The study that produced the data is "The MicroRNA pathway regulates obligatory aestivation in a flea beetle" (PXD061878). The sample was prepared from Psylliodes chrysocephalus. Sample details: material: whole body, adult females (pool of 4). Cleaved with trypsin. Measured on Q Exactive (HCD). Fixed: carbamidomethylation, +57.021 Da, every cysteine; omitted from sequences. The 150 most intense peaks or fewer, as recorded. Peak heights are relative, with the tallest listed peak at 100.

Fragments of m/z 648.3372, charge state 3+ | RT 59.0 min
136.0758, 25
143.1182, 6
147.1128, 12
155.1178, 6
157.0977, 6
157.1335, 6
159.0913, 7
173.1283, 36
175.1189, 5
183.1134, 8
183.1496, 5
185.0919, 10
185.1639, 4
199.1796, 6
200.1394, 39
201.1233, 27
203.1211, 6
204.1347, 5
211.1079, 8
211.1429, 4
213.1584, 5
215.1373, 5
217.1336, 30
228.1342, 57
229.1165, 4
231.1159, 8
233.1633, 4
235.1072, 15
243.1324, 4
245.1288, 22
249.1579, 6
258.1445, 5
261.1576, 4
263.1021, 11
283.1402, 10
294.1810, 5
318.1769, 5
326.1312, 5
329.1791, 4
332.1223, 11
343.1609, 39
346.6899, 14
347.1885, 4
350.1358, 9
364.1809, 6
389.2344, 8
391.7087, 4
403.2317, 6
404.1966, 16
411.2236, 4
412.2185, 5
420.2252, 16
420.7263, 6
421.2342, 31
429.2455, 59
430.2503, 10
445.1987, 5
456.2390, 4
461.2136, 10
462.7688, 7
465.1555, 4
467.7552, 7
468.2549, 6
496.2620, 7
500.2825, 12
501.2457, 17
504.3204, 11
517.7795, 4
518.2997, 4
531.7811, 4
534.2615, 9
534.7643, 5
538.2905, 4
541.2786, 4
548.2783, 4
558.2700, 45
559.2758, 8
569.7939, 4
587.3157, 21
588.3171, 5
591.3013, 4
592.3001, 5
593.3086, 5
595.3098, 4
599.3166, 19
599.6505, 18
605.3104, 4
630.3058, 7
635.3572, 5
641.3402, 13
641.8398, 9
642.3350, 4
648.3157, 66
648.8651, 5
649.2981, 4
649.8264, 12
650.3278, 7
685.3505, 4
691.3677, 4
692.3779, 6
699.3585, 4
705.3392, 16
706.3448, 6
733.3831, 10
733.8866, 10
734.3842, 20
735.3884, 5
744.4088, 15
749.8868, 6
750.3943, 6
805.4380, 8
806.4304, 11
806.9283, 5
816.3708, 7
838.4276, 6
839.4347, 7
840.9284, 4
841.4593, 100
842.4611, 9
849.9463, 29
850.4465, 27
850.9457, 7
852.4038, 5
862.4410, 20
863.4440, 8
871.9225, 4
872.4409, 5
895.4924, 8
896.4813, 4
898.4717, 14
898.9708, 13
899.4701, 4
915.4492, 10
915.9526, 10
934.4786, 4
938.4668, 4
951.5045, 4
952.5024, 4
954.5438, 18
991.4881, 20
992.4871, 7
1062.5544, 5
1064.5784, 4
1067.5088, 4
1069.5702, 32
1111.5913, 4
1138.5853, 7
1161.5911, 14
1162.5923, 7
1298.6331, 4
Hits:
1. FPSLSLHGIEGAFSAPGQK | 0.99
Chemical formula: C89H135N23O26 | Matched intensity: 30% | Backbone bonds with an ion: 14 of 18 | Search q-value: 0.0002 | Protein: Peptidase M20 dimerisation domain-containing protein (PSYICH_LOCUS504, A0A9P0CKF8) | Location: 315-333 | Protein's organism: Psylliodes chrysocephalus
Ion assignments:
147.11: y1
217.13: a2
245.13: b2
258.14: y2-17
283.14: int(PGQ)
411.22: b8-18^2+
412.22: y4-17
420.23: b8^2+
420.73: b8^2+ 13C
429.25: y4
430.25: y4 13C
500.28: y5
569.79: b11^2+
587.32: y6
588.32: y6 13C
599.32: y18^3+
599.65: y18^3+ 13C
734.38: y7
735.39: y7 13C
749.89: y15^2+
750.39: y15^2+ 13C
806.43: y16^2+
806.93: y16^2+ 13C
839.43: b8
849.95: y17^2+
850.45: y17^2+ 13C
850.95: y17^2+ 13C2
862.44: y9
863.44: y9 13C
898.47: y18^2+
898.97: y18^2+ 13C
899.47: y18^2+ 13C2
991.49: y10
992.49: y10 13C
1138.59: b11
1161.59: y12
1162.59: y12 13C